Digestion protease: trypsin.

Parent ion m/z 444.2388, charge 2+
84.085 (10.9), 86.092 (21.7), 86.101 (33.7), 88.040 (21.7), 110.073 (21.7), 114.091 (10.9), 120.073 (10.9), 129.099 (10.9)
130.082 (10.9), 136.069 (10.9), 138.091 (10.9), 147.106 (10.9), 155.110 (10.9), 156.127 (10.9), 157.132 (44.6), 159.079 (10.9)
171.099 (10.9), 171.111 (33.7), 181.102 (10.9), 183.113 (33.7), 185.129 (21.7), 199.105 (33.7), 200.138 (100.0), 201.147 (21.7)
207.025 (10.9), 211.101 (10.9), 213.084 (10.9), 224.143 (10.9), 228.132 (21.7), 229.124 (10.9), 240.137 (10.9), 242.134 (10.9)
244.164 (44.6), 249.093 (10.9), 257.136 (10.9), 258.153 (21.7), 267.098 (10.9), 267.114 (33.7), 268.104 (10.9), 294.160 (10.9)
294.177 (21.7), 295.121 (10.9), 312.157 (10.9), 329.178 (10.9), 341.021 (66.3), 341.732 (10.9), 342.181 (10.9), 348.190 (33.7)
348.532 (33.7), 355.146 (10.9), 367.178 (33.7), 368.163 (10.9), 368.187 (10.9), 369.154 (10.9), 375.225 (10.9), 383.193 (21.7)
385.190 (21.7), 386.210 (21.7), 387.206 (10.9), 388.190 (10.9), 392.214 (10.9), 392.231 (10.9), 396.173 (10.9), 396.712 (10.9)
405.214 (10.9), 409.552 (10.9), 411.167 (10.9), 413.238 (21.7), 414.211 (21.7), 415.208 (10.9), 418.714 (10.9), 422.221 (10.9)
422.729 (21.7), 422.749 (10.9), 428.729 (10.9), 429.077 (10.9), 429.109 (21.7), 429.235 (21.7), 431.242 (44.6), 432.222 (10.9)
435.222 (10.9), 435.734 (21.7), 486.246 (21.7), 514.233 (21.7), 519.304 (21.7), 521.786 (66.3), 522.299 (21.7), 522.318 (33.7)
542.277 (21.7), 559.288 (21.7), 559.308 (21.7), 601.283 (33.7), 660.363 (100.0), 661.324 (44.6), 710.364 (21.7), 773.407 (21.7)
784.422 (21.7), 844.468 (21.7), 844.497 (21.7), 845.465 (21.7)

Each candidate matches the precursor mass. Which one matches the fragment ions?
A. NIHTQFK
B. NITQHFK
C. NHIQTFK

Answer B: NITQHFK. Totals of matched b and y ions: 5 for A, 8 for B and 3 for C.

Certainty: very high
Ion assignments: {"147.106": "y(1)", "294.177": "y(2)", "431.242": "y(3)", "559.308": "y(4)", "660.363": "y(5)", "773.407": "y(6)", "387.206": "y(6)^2", "228.132": "b(2)", "329.178": "b(3)", "129.099": "y(1)-18", "130.082": "y(1)-17", "414.211": "y(3)-17", "542.277": "y(4)-17", "211.101": "b(2)-17", "312.157": "b(3)-17", "200.138": "a(2)", "435.222": "prec-18^2", "435.734": "prec-17^2", "514.233": "TQHF internal", "110.073": "Imm-H", "415.208": "y(3)-17 M+1"}